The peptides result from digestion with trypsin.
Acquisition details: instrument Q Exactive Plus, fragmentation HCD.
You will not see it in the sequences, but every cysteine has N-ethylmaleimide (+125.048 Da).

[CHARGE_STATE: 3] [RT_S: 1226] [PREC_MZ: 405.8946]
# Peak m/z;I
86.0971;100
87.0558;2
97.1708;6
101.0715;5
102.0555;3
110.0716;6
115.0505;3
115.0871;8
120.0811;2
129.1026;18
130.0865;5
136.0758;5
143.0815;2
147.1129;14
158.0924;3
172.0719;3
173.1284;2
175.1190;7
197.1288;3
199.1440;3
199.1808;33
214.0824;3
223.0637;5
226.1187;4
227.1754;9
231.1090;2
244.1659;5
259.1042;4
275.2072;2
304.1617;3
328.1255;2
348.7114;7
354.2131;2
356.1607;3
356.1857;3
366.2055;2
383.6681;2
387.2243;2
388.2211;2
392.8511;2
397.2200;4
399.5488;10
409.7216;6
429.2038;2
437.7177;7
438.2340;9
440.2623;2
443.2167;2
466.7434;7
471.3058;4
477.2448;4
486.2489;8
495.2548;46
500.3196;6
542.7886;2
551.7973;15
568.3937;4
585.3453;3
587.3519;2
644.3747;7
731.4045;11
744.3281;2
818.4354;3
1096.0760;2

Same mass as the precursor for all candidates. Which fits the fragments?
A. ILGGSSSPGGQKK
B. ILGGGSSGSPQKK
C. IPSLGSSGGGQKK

Final answer: B, ILGGGSSGSPQKK. Matched b and y ions: 7 for A, 14 for B and 3 for C.

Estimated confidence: 99%
Fragment matches: immonium L/I at 86.0971; y11++ at 495.2548; a2+ at 199.1808; y1-H2O+ at 129.1026; y12++ at 551.7973; y1+ at 147.1129; y7+ at 731.4045; y9++ at 438.2340; b2+ at 227.1754; y11-H2O++ at 486.2489; y6+ at 644.3747; y10++ at 466.7434; y8++ at 409.7216; y4+ at 500.3196; y1-NH3+ at 130.0865; immonium Q at 101.0715; GGGS internal at 259.1042; PQ internal at 226.1187; GGG internal at 172.0719; GG internal at 115.0505; y8+ at 818.4354; GG-CO internal at 87.0558; PQK internal at 354.2131; y2+ at 275.2072; y7++ at 366.2055; y5+ at 587.3519; y12-H2O++ at 542.7886